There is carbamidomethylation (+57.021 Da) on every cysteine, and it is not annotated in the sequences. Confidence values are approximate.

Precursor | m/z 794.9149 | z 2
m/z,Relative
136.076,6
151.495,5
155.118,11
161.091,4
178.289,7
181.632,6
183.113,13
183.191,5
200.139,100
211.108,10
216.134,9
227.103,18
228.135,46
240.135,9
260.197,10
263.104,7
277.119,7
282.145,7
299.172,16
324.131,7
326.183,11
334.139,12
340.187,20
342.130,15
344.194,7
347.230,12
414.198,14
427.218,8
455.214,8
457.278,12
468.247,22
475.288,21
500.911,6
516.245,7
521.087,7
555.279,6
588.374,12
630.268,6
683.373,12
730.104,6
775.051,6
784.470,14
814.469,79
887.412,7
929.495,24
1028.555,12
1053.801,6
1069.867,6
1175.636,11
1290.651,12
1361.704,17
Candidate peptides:
- NLADFVDPEIQSKL 0.99
Modified residues: none | Theoretical neutral mass: 1587.8144 Da | Precursor error: +0.5 ppm | Source protein: Nucleolar GTP-binding protein 1 (nog-1, O44411) | Protein positions: 486-499 | Organism: Caenorhabditis elegans | Precursor neutral mass: 1587.815 Da | Residues whose order the peaks leave open: N1-L2, P8-E9, K13-L14
Identified fragments:
m/z 260.20: y2
m/z 347.23: y3
m/z 475.29: y4
m/z 588.37: y5
m/z 814.47: y7
m/z 929.50: y8
m/z 1028.56: y9
m/z 1175.64: y10
m/z 1290.65: y11
m/z 1361.70: y12
m/z 228.14: b2
m/z 299.17: b3
m/z 414.20: b4
m/z 457.28: y4-H2O
m/z 211.11: b2-NH3
m/z 282.15: b3-NH3
m/z 200.14: a2
m/z 216.13: int(SK)
m/z 227.10: int(PE)
m/z 263.10: int(DF)
m/z 326.18: int(QSK-H2O)
m/z 334.14: int(ADF)
m/z 340.19: int(PEI)
m/z 342.13: int(DPE)
m/z 344.19: int(QSK)
m/z 455.21: int(DPEI)
m/z 468.25: int(PEIQ)
m/z 555.28: int(PEIQS)
m/z 683.37: int(PEIQSK)

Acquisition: The biological source of the sample is Caenorhabditis elegans. The sample: strain: syp-4::ha(ie29); gfp::cosa-1(meIs8); genotype: HA-tagged SYP-4, GFP-tagged COSA-1; material: meiotic nuclei from germline; time: young adult (48 hours after L1); medium: peptone-enriched nematode growth medium with E. coli OP50; treatment: bait: anti-HA antibody (SYP-4::HA); extract: anti-HA immunoprecipitation, in-gel digestion. Digestion of the proteins employed chymotrypsin.